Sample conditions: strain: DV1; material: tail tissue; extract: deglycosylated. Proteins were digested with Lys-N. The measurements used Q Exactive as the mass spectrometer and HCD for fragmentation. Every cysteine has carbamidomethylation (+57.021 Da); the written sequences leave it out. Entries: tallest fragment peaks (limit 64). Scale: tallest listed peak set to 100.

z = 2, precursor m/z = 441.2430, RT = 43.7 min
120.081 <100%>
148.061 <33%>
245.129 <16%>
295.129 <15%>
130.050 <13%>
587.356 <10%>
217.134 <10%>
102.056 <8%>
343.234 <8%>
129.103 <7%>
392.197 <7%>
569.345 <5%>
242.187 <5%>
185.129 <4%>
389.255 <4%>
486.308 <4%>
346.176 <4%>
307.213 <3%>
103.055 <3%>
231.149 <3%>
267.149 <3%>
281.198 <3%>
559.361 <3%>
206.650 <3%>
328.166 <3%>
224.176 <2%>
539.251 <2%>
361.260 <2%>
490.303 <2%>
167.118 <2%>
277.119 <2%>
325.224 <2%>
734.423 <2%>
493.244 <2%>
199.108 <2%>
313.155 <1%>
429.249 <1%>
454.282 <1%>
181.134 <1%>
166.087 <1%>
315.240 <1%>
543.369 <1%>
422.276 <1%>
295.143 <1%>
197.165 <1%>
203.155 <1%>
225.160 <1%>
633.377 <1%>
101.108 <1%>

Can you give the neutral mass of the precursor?
Applying (m/z − 1.00728) × 2 yields 880.471 Da.

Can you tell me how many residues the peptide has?
A total of 7 residues.

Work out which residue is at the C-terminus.
Glutamate (E).

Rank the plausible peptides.
KLTPFFE
How sure: 99%

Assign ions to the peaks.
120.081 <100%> F immonium
148.061 <33%> y1
245.129 <16%> int. PF
295.129 <15%> y2
130.050 <13%> y1-H2O
587.356 <10%> b5
217.134 <10%> int. PF-CO
102.056 <8%> E immonium
343.234 <8%> b3
129.103 <7%> ?
392.197 <7%> int. PFF
569.345 <5%> b5-H2O
242.187 <5%> b2
185.129 <4%> ?
389.255 <4%> ?
486.308 <4%> ?
346.176 <4%> int. TPF
307.213 <3%> ?
103.055 <3%> ?
231.149 <3%> ?
267.149 <3%> int. FF-CO
281.198 <3%> ?
559.361 <3%> a5
206.650 <3%> ?
328.166 <3%> int. TPF-H2O
224.176 <2%> b2-H2O
539.251 <2%> y4
361.260 <2%> ?
490.303 <2%> ?
167.118 <2%> ?
277.119 <2%> y2-H2O
325.224 <2%> b3-H2O
734.423 <2%> b6
493.244 <2%> int. TPFF
199.108 <2%> int. TP
313.155 <1%> ?
429.249 <1%> ?
454.282 <1%> ?
181.134 <1%> ?
166.087 <1%> ?
315.240 <1%> a3
543.369 <1%> ?
422.276 <1%> b4-H2O
295.143 <1%> int. FF
197.165 <1%> ?
203.155 <1%> ?
225.160 <1%> b2-NH3
633.377 <1%> ?
101.108 <1%> a1